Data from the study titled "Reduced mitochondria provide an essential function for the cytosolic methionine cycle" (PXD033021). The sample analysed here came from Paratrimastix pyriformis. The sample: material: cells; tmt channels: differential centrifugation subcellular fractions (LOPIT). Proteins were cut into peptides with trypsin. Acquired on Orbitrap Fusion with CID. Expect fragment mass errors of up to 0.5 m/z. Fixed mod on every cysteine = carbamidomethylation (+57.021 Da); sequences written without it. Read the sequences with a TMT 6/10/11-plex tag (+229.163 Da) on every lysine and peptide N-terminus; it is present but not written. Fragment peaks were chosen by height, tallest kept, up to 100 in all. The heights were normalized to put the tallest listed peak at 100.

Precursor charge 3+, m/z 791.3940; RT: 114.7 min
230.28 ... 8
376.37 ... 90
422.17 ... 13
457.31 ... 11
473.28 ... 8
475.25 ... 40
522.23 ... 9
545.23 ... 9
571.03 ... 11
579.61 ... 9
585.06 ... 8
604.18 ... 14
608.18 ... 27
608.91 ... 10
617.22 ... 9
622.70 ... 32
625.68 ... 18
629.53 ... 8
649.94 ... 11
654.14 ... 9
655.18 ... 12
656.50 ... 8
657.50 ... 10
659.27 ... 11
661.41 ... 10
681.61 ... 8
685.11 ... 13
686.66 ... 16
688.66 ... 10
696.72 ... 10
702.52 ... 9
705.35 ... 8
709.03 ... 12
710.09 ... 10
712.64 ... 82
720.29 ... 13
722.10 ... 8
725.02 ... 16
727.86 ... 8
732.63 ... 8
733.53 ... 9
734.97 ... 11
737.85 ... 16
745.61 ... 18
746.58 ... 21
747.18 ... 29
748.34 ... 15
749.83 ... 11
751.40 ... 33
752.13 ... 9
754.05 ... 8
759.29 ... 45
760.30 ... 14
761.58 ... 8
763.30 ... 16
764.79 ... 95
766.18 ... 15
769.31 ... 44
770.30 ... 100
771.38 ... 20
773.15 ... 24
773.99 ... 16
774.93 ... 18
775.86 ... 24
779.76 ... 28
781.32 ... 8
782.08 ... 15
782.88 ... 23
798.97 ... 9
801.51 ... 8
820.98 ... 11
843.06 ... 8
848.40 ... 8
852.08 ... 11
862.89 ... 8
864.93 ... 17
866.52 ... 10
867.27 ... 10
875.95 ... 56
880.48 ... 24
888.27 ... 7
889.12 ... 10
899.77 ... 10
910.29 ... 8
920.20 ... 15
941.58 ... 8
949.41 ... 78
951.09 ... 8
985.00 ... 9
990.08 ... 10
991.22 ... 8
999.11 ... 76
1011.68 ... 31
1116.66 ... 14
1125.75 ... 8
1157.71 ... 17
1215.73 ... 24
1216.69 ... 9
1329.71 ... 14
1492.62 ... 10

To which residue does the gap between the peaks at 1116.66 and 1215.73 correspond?
Observed difference: 99.07. Matching residue: valine (V). Residue mass: 99.07.

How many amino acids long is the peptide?
Length: 17 residues.

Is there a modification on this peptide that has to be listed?
No, there is none to report.

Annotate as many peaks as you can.
| m/z | ion |
|---|---|
| 376.37 | y_1 |
| 475.25 | y_2 |
| 622.70 | y_3 |
| 751.40 | y_4 |
| 880.48 | y_5 |
| 1157.71 | y_7 |
| 864.93 | y_13(2+) |
| 545.23 | b_3 |
| 759.29 | b_5 |
| 1116.66 | b_9 |
| 1215.73 | b_10 |
| 608.18 | b_10(2+) |
| 1329.71 | b_11 |
| 1492.62 | b_12 |
| 747.18 | b_12(2+) |
| 875.95 | b_14(2+) |
| 949.41 | b_15(2+) |
| 999.11 | b_16(2+) |
| 656.50 | b_11-H2O(2+) |
| 990.08 | b_16-H2O(2+) |
| 760.30 | b_5+i |
| 1216.69 | b_10+i |

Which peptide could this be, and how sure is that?
EADVDGDGQVNYEEFVK - 99%

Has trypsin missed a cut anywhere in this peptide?
None.